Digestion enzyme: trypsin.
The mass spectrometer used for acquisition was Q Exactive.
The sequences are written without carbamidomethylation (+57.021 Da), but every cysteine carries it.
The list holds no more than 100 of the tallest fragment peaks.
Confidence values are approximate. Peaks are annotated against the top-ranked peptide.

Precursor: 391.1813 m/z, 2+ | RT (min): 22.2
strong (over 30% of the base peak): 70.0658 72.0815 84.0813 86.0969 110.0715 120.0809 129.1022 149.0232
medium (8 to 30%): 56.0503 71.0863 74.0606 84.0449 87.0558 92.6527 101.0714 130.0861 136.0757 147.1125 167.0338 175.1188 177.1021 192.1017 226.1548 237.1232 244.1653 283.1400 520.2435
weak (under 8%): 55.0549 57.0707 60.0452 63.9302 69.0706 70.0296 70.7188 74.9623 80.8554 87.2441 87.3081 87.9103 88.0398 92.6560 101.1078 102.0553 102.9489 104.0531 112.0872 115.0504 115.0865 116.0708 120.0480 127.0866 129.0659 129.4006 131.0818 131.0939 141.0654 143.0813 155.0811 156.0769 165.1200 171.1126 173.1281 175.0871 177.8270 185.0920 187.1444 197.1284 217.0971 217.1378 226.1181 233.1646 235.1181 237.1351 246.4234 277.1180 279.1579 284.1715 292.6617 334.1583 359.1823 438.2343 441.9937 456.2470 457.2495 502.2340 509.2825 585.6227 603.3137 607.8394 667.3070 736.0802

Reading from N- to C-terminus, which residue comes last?
Lysine, i.e. K.

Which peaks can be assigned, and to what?
y1 +K 147.1125; y2 +P 244.1653; y4 +EM(+15.99) 520.2435; y5 +F 667.3070; y5^2 334.1583; b2 +GG 115.0504; y1-18 129.1022; y1-17 130.0861; y2-18 226.1548; y4-64 456.2470; y4-18 502.2340; y5-64 603.3137; a2 87.0558; parent-64^2 359.1823; imm(P) 70.0658; imm(E-18) 84.0449; imm(K-17) 84.0813; imm(K) 101.1078; imm(E) 102.0553; imm(M) 104.0531; imm(F) 120.0809

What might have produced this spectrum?
GGFEM(+15.99)PK
Posterior probability: 90%
Other contenders: n/a